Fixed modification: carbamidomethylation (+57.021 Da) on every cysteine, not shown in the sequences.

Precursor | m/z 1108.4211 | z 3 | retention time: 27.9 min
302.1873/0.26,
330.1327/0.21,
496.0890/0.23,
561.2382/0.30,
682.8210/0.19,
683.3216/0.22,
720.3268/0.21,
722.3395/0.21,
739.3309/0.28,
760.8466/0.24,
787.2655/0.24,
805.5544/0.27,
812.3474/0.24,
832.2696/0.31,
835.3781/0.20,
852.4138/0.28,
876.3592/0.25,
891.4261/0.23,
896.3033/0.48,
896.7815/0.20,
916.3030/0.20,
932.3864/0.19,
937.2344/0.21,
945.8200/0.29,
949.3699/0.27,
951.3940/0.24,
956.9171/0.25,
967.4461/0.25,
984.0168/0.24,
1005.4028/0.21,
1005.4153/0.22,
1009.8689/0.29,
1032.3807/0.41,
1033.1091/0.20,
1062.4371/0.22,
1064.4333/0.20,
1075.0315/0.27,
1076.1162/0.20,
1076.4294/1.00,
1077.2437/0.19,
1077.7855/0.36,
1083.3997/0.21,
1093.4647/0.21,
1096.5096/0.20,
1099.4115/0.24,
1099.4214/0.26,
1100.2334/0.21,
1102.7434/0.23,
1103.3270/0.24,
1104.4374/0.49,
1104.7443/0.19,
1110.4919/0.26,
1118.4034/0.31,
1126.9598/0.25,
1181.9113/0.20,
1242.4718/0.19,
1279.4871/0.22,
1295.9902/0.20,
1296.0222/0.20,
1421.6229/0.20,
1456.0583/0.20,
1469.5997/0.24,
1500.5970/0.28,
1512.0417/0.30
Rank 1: DLGHPVEEEDELES[Phospho]GDQEDEDDESEDPGK
Reliability: 35%
Alternatives: DLGHPVEEEDELESGDQEDEDDES[Phospho]EDPGK (25%)
These differ only in where the modification sits.
Fragment annotation under the best match:
876.3592: y8+
916.3030: y16++
1032.3807: y27+++
561.2382: b10++
1512.0417: b26++
1102.7434: precursor-NH3+++

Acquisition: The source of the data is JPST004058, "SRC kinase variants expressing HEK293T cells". Origin (species): Homo sapiens. Recorded for this sample: strain: HEK293T; material: cell lysate; extract: TiO2 phosphopeptide enrichment; genotype: GFP only (control). Digest: trypsin.